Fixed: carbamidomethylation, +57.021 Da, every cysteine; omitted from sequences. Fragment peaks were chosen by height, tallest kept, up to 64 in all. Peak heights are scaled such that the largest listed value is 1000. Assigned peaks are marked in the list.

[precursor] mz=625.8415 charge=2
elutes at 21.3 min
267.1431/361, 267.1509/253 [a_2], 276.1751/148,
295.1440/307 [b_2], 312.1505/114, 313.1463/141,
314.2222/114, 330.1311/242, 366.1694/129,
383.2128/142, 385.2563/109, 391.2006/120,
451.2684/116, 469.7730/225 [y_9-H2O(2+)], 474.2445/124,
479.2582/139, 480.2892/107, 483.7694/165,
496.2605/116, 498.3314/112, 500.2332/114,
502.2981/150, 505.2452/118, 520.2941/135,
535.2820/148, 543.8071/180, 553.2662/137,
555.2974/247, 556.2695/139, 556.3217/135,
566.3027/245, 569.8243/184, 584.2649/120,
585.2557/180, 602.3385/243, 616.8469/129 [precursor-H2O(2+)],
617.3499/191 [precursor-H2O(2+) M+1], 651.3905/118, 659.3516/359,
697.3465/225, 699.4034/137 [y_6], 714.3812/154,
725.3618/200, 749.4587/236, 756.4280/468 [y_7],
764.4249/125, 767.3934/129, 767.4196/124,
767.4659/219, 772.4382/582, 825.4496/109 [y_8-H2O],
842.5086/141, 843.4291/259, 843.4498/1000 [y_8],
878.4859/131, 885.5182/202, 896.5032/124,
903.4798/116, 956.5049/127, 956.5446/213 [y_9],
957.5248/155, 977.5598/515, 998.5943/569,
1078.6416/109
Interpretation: FFLSGPNLDIK - 90%
Modified residues: none
Chemical formula: C60H91N13O16
Calculated mass: 1249.6707 Da
Precursor error: -1.8 ppm
Matched intensity: 23%
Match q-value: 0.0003
From protein: PX domain-containing protein LEC1 (LEC1, Q06839)
Position in protein: 498-508
Species: Saccharomyces cerevisiae

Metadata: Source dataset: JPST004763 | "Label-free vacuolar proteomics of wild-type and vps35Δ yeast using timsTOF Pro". The sample originates from Saccharomyces cerevisiae. Sample conditions: strain: BY4741; material: isolated vacuoles; genotype: vps35 deletion; time: stationary phase. For digestion, trypsin was used. The measurements were made on timsTOF Pro.